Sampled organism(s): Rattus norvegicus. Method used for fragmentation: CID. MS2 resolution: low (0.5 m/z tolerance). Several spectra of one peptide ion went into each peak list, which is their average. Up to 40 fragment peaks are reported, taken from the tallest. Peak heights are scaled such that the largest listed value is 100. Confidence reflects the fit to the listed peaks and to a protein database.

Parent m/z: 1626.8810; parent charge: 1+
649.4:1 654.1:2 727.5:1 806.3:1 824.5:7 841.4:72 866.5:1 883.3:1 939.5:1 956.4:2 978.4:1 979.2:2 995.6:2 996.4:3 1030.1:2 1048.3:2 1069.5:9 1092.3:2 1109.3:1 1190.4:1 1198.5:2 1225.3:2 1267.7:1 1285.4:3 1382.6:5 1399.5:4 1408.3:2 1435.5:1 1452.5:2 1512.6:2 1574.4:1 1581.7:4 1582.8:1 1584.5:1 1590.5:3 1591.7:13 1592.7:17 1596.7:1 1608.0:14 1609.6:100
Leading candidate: NLNSEIDNILVNLR
Assignment confidence: secure, 99%
Modifications: none
Organism: Rattus norvegicus
Residues the ladder does not order: N1-L2, S4-E5, I6-D7, N8-R14
Explained peaks: y7 841.4, y9 1069.5, y11 1285.4, y12 1399.5, parent-NH3 1609.6